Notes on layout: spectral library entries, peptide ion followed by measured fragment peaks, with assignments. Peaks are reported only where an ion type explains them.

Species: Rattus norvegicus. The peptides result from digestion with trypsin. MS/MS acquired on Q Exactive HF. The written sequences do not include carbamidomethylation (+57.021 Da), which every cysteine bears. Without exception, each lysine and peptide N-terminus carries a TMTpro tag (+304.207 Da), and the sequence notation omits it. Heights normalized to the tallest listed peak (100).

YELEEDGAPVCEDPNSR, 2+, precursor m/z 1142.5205
-----
m/z:175.119; h:4; label:y1+
m/z:212.103; h:2; label:int PN
m/z:262.151; h:2; label:y2+
m/z:305.214; h:4; label:tag ion
m/z:359.167; h:1; label:y3-NH3+
m/z:405.108; h:2; label:int CED
m/z:440.283; h:5; label:a1+
m/z:455.235; h:1; label:y4-H2O+
m/z:456.220; h:6; label:y4-NH3+
m/z:468.278; h:11; label:b1+
m/z:473.246; h:100; label:y4+
m/z:569.325; h:3; label:a2+
m/z:571.245; h:2; label:y5-NH3+
m/z:588.273; h:5; label:y5+
m/z:597.320; h:14; label:b2+
m/z:601.228; h:4; label:int PVCED
m/z:682.409; h:2; label:a3+
m/z:710.404; h:7; label:b3+
m/z:717.316; h:2; label:y6+
m/z:811.452; h:2; label:a4+
m/z:839.446; h:10; label:b4+
m/z:860.322; h:1; label:y7-NH3+
m/z:877.346; h:4; label:y7+
m/z:940.496; h:1; label:a5+
m/z:968.488; h:5; label:b5+
m/z:1056.442; h:3; label:y9-NH3+
m/z:1073.468; h:15; label:y9+
m/z:1083.517; h:18; label:b6+
m/z:1140.538; h:8; label:b7+
m/z:1144.504; h:3; label:y10+
m/z:1183.587; h:5; label:a8+
m/z:1184.499; h:1; label:y11-NH3+
m/z:1193.564; h:2; label:b8-H2O+
m/z:1201.526; h:42; label:y11+
m/z:1211.575; h:19; label:b8+
m/z:1316.551; h:6; label:y12+
m/z:1407.695; h:2; label:b10+
m/z:1427.586; h:1; label:y13-H2O+
m/z:1445.595; h:7; label:y13+
m/z:1574.642; h:4; label:y14+
m/z:1687.723; h:5; label:y15+
m/z:1811.796; h:9; label:b13+
m/z:2284.034; h:71; label:prec+
-----
Estimated confidence: 99%

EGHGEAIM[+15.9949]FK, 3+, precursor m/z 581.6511
-----
m/z:110.071; h:52; label:imm. H
m/z:120.081; h:6; label:imm. F
m/z:187.071; h:3; label:int GE
m/z:258.108; h:5; label:int GEA
m/z:305.214; h:23; label:tag ion
m/z:434.256; h:11; label:b1+
m/z:451.320; h:48; label:y1+
m/z:491.279; h:17; label:b2+
m/z:521.289; h:4; label:y6-NH3++
m/z:598.388; h:40; label:y2+
m/z:600.342; h:28; label:a3+
m/z:628.337; h:40; label:b3+
m/z:657.361; h:4; label:a4+
m/z:681.425; h:40; label:y3-CH4SO+
m/z:685.358; h:37; label:b4+
m/z:745.424; h:21; label:y3+
m/z:786.405; h:28; label:a5+
m/z:794.510; h:10; label:y4-CH4SO+
m/z:796.390; h:5; label:b5-H2O+
m/z:814.401; h:100; label:b5+
m/z:857.443; h:8; label:a6+
m/z:858.509; h:4; label:y4+
m/z:865.546; h:6; label:y5-CH4SO+
m/z:867.428; h:8; label:b6-H2O+
m/z:885.438; h:91; label:b6+
m/z:970.527; h:12; label:a7+
m/z:998.523; h:11; label:b7+
m/z:1081.558; h:6; label:b8-CH4SO+
m/z:1145.556; h:3; label:b8+
m/z:1742.933; h:3; label:prec+
-----
Estimated confidence: 99%